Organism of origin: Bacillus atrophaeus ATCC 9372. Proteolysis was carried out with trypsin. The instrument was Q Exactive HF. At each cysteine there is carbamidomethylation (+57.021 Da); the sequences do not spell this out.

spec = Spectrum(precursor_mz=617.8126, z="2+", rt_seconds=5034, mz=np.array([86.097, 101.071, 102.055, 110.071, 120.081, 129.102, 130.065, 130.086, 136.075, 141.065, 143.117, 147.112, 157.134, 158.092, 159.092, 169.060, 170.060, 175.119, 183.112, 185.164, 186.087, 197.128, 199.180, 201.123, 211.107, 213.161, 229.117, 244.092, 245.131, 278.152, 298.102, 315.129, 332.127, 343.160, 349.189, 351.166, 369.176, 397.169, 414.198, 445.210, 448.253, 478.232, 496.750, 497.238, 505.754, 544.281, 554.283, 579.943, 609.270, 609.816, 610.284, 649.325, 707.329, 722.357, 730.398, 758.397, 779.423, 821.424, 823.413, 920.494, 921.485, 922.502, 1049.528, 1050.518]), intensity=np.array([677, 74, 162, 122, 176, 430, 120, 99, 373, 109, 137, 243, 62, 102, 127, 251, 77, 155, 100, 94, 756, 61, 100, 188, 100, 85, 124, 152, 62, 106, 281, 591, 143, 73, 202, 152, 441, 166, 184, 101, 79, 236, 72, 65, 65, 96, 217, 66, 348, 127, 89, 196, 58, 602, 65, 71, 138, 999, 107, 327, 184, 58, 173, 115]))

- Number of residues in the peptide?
  Residues: 11.

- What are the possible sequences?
  ANEVVLMEAMK
Confidence in the match: very strong
Runners-up: -

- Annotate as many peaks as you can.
  147.112: y1+, 278.152: y2+, 349.189: y3+, 478.232: y4+, 609.270: y5+, 722.357: y6+, 821.424: y7+, 920.494: y8+, 1049.528: y9+, 186.087: b2+, 315.129: b3+, 414.198: b4+, 129.102: y1-H2O+, 130.086: y1-NH3+, 169.060: b2-NH3+, 298.102: b3-NH3+, 397.169: b4-NH3+, 158.092: a2+, 185.164: VL-CO internal, 201.123: EV-CO internal, 211.107: EV-H2O internal, 213.161: VL internal, 229.117: EV internal, 244.092: NE internal, 245.131: LM internal, 332.127: MEA internal, 343.160: NEV internal, 445.210: LMEA internal, 86.097: imm L/I, 102.055: imm E

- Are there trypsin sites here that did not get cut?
  None were missed.

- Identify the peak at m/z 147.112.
  The signal at m/z 147.112 is annotated y1+: the last residue (K), charge 1+.

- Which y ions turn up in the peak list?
  y1, y2, y3, y4, y5, y6, y7, y8 and y9.

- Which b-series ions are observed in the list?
  b2, b3 and b4.